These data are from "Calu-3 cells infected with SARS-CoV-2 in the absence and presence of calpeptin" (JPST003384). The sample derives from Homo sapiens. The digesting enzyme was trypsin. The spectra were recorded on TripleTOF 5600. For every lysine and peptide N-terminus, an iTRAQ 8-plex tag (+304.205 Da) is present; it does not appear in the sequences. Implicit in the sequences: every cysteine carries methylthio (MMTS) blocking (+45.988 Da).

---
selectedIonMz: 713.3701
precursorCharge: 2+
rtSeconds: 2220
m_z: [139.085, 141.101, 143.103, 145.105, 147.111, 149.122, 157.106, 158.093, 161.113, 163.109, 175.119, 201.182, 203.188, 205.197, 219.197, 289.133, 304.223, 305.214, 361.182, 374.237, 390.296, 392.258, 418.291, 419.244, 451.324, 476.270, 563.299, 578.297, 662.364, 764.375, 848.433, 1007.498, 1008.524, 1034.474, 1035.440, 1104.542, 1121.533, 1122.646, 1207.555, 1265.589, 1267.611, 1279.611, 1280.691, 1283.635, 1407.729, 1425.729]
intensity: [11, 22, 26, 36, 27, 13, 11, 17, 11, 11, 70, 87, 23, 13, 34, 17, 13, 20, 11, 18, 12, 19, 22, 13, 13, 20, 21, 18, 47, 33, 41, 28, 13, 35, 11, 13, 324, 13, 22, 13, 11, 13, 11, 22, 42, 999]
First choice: SGEGEVSGLMR, 90%
PTMs: only the fixed ones; Calculated monoisotopic mass: 1424.7236 Da; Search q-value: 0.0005; Order not fixed by the main ion series: S1-E3, G4-E5, L9-M10
Assigned peaks:
  158.093 y1-NH3
  175.119 y1
  289.133 y2-NH3
  305.214 tag ion
  419.244 y3
  476.270 y4
  563.299 y5
  662.364 y6
  764.375 b5
  848.433 y8
  1007.498 b8
  1425.729 precursor